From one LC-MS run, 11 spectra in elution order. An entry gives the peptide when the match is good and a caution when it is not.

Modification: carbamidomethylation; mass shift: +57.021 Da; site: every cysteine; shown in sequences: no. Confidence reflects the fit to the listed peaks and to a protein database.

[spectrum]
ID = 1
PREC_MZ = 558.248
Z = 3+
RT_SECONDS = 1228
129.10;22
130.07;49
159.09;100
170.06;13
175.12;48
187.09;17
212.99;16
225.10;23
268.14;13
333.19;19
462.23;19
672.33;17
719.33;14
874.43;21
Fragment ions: 159.09: imm W, 175.12: y1+, 225.10: b2+, 333.19: y3+, 462.23: y4+, 719.33: y6+
Proposed peptide: SHQQSAWEQEEASR (confidence 90%)

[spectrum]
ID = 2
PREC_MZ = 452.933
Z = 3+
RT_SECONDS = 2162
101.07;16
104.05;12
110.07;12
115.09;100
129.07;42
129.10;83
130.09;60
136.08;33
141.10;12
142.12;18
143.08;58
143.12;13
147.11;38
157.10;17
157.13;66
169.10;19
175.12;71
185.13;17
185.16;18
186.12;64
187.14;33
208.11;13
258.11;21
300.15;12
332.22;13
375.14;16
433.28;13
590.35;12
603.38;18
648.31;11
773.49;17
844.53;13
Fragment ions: 101.07: AG-CO internal, 115.09: a2+, 129.07: AG internal, 129.10: y1-H2O+, 130.09: y1-NH3+, 143.08: b2+, 147.11: y1+, 157.10: VG internal, 157.13: IA-CO internal, 185.13: IA internal, 186.12: a3+, 258.11: AGE internal, 300.15: GEI internal, 332.22: y3+, 433.28: y4+, 603.38: y6+, 773.49: y8+, 844.53: y9+
Proposed peptide: AAAGEIAAVGITGKK (confidence 99%)

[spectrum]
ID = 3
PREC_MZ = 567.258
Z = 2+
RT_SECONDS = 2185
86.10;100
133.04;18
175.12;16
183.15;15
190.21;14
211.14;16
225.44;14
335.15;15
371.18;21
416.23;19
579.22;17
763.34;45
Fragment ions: 86.10: imm L/I, 133.04: a1+, 175.12: y1+, 183.15: PI-CO internal, 211.14: PI internal, 335.15: y2+, 371.18: b3+, 579.22: y4+, 763.34: y6+
Proposed peptide: CPIAIDECR (confidence 99%)

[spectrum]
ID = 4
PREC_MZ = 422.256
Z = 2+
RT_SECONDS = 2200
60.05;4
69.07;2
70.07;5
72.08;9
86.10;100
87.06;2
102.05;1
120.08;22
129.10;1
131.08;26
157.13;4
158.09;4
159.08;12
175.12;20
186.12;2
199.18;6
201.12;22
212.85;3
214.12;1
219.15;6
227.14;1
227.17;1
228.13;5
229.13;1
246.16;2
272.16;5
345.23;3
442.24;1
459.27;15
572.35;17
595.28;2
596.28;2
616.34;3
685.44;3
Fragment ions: 60.05: a1+, 72.08: imm V, 86.10: imm L/I, 87.06: imm N, 131.08: a2+, 158.09: y1-NH3+, 159.08: b2+, 175.12: y1+, 186.12: NV-CO internal, 199.18: IL-CO internal, 214.12: NV internal, 227.17: IL internal, 228.13: LN internal, 229.13: y2-NH3+, 246.16: y2+, 272.16: b3+, 345.23: y3+, 442.24: y4-NH3+, 459.27: y4+, 572.35: y5+, 685.44: y6+
Proposed peptide: SAILNVAR (confidence 99%)

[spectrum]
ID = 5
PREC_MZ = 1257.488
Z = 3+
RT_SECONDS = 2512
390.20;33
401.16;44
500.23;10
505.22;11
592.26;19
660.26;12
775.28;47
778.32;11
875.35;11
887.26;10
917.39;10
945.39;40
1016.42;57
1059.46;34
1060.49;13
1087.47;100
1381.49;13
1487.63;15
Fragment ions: 390.20: y4+, 401.16: DDVA internal, 500.23: PTSDV internal, 505.22: y5+, 592.26: y6+, 660.26: b6+, 775.28: b7+, 778.32: y8+, 917.39: a9+, 945.39: b9+, 1016.42: b10+, 1087.47: b11+, 1381.49: y14+, 1487.63: b15+
Proposed peptide: SRDADDDVAAAPTSDVANDASDDDGSDDNDDASDGDAK (confidence 90%)

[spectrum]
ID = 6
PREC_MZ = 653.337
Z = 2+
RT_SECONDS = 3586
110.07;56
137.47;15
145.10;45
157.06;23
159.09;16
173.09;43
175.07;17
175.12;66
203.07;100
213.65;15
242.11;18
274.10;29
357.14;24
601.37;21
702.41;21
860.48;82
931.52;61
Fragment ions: 145.10: AT-CO internal, 173.09: AT internal, 175.07: a2+, 175.12: y1+, 203.07: b2+, 274.10: b3+, 357.14: b4-H2O+, 601.37: y5+, 702.41: y6+, 860.48: y8+, 931.52: y9+
Proposed peptide: SDATASATALLER (confidence 99%)

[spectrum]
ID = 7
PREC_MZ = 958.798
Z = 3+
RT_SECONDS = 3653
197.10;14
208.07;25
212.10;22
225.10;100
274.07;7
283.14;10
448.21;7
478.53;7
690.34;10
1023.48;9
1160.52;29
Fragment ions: 197.10: a2+, 212.10: PN internal, 225.10: b2+, 283.14: PNA internal, 448.21: y4+, 690.34: y6+, 1023.48: y9+, 1160.52: y10+
Proposed peptide: SHPNAGETVTLAATAGHVHAFDIESGER (confidence 60%); or another sequence or form (confidence 40%)

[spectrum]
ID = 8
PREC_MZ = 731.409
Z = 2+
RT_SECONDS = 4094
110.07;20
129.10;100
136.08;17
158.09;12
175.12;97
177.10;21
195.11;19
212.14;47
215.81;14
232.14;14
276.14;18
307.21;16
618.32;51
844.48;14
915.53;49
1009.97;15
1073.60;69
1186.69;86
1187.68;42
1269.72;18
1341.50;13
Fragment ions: 158.09: y1-NH3+, 175.12: y1+, 212.14: b2-CH4SO+, 276.14: b2+, 618.32: b6+, 844.48: b8+, 915.53: y9+, 1073.60: y11+, 1186.69: y12+, 1269.72: y13-CH4SO+
Proposed peptide: KM(ox)ISAALLGALSDR (confidence 90%)

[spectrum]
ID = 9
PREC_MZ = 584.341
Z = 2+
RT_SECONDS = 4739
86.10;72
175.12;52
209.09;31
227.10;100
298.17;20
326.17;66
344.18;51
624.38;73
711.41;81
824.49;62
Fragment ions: 86.10: imm L/I, 175.12: y1+, 227.10: b2-H2O+, 298.17: LSP internal, 326.17: b3-H2O+, 344.18: b3+, 624.38: y6+, 711.41: y7+, 824.49: y8+
Proposed peptide: (ac)-TTVLSPAPALR (confidence 90%)

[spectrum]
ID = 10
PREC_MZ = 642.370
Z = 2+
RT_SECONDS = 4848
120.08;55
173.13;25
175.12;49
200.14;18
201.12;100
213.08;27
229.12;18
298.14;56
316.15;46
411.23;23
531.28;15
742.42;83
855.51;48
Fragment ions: 175.12: y1+, 201.12: a2+, 229.12: b2+, 298.14: b3-H2O+, 316.15: b3+, 411.23: b4-H2O+, 742.42: y7+, 855.51: y8+
Proposed peptide: DLSLLVAAQPTR (confidence 90%)

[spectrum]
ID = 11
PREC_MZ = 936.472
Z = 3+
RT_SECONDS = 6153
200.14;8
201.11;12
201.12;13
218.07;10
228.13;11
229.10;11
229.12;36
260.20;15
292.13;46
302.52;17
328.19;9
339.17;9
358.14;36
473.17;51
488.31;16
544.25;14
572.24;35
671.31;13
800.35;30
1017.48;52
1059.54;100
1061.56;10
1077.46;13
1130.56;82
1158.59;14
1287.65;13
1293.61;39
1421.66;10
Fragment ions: 200.14: QV-CO internal, 201.12: EV-CO internal, 228.13: QV internal, 229.12: EV internal, 260.20: y2+, 292.13: YQ internal, 328.19: VEV internal, 358.14: PME internal, 473.17: PMED internal, 488.31: y4+, 671.31: PMEDVV internal, 1017.48: b9+, 1059.54: y9+, 1130.56: b10+, 1158.59: y10+, 1287.65: y11+, 1293.61: b11+, 1421.66: b12+
Proposed peptide: KSTLEVEDDIYQVEVPMEDVVEIK (confidence 90%)

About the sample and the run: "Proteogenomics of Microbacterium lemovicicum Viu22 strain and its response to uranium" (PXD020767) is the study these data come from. The sample was obtained from Microbacterium sp. LEw-1055. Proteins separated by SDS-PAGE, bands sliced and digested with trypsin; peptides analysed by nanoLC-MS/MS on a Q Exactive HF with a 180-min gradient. Proteins were proteolysed with trypsin. Which instrument? Q Exactive HF.